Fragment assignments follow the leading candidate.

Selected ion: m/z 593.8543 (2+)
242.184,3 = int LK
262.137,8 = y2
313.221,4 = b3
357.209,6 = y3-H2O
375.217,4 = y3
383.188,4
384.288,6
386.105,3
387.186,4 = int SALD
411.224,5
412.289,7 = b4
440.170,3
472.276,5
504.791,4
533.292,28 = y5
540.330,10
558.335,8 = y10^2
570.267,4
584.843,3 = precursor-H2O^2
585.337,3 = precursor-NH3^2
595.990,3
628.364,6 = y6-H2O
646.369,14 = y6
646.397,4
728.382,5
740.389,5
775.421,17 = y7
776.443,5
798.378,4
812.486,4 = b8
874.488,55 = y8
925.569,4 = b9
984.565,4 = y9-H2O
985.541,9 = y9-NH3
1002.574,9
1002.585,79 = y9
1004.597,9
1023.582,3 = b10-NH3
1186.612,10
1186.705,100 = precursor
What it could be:
#1 ALKVELSALDK	secure, 99%
Molecular formula: C53H95N13O17; Calculated mass: 1185.6969 Da; Intensity explained: 79%; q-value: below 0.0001; Source protein: Type I secretion protein CdzA, transmembrane ATPase/peptidase (cdzA, A0A0H3C646); Position in protein: 89-99; Taxon: Caulobacter vibrioides; Order taken from the database: S7-A8, D10-K11

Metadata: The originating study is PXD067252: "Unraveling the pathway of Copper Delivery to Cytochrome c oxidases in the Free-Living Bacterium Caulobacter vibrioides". In terms of species, the sample is from Caulobacter vibrioides NA1000. Protease for the digest: trypsin. Acquired on timsTOF Pro.